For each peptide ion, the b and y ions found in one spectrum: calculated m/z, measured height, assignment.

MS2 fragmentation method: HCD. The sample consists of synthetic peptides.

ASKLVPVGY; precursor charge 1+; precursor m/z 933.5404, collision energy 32
239.103 : 6% = y2+; 287.171 : 34% = b3+; 400.255 : 100% = b4+; 435.224 : 87% = y4+; 499.324 : 96% = b5+
534.292 : 13% = y5+; 596.377 : 8% = b6+; 695.445 : 10% = b7+

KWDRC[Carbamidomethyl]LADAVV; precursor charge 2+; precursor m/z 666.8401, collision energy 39
118.086 : 21% = y1+; 217.155 : 22% = y2+; 315.182 : 4% = b2+; 373.674 : 9% = b5++; 430.208 : 16% = b3+
430.216 : 16% = b6++; 452.239 : 8% = y8++; 465.734 : 26% = b7++; 509.753 : 6% = y9++; 523.248 : 81% = b8++
558.766 : 21% = b9++; 586.310 : 9% = b4+; 746.340 : 6% = b5+; 859.424 : 6% = b6+; 903.472 : 6% = y8+
930.461 : 13% = b7+; 1018.499 : 6% = y9+; 1045.488 : 100% = b8+; 1116.526 : 32% = b9+; 1204.578 : 7% = y10+

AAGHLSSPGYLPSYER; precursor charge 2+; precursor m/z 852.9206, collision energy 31
175.119 : 9% = y1+; 304.162 : 1% = y2+; 337.162 : 52% = b4+; 450.246 : 55% = b5+; 467.225 : 1% = y3+
537.278 : 21% = b6+; 541.269 : 1% = y9++; 554.257 : 1% = y4+; 624.310 : 25% = b7+; 651.310 : 39% = y5+
753.373 : 15% = y13++; 764.394 : 17% = y6+; 778.384 : 1% = b9+; 781.884 : 12% = y14++; 817.402 : 3% = y15++
927.457 : 4% = y7+; 941.448 : 8% = b10+; 984.479 : 7% = y8+; 1054.532 : 17% = b11+; 1081.531 : 100% = y9+
1168.563 : 44% = y10+; 1255.595 : 95% = y11+; 1368.679 : 41% = y12+